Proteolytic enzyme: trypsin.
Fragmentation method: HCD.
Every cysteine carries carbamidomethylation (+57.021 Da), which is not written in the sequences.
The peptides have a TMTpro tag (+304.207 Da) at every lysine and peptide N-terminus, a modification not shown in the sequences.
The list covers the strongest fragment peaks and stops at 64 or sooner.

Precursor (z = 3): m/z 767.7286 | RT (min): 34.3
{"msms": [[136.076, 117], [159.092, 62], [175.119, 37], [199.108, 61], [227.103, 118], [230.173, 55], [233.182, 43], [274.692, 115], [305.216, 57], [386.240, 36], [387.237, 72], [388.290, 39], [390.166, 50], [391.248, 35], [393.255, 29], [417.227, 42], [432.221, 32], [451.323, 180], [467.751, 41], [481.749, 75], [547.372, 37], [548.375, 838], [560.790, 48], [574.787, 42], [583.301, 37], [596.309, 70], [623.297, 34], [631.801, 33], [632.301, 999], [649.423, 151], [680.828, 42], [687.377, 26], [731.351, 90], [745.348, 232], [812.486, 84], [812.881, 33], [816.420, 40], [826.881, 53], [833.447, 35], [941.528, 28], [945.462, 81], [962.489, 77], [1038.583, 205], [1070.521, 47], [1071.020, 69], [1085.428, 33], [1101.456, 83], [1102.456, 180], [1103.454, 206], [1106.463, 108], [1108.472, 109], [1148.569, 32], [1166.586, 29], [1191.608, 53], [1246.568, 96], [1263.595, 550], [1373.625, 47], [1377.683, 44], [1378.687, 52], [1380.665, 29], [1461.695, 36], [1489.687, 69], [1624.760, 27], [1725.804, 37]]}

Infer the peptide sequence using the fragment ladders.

The precursor has m/z 767.7286 and charge 3+, which gives a neutral mass of 2300.164 Da.

y series read C-terminus first; origin at water plus a proton (19.018):
y1 451.323: +432.305 = K(+304.21)
y2 548.375: +97.052 = P
y3 649.423: +101.048 = T
y4 812.486: +163.063 = Y
y5 941.528: +129.042 = E
y6 1038.583: +97.055 = P
Going from the last y ion to the whole peptide (MH+): 1262.59 = residues left unassigned

b ladder from the N-terminus, baseline proton = 1.007:
b? 833.447: +832.440 = residues left unassigned
b? 962.489: +129.042 = E
b? 1148.569: +186.080 = W
b? 1263.595: +115.026 = D
b? 1489.687: +226.092 = a gap that may be E + P (this step gives no order)

Together the steps give <832.440>EWDPEYTPK, with each open stretch written as its mass.

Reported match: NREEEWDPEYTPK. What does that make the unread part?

The gap of 832.440 is [+304.2071]-NREE, calculated 832.436.
The peptide's calculated mass is 2300.157 Da.

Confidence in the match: almost certain, 99%
Annotated peaks: imm. Y (136.076); imm. W (159.092); internal TP (199.108); internal PE (227.103); y2 2+ (274.692); intact tag (305.216); internal PEY (390.166); b4 2+ (417.227); y1 (451.323); b5 2+ (481.749); y2 (548.375); b6 2+ (574.787); b7-H2O 2+ (623.297); b7 2+ (632.301); y3 (649.423); b8 2+ (680.828); b3-NH3 (687.377); b9 2+ (745.348); y4 (812.486); b4-NH3 (816.420); b10 2+ (826.881); b4 (833.447); y5 (941.528); b5-NH3 (945.462); b5 (962.489); y6 (1038.583); b6 (1148.569); b7-NH3 (1246.568); b7 (1263.595); a9 (1461.695); b9 (1489.687)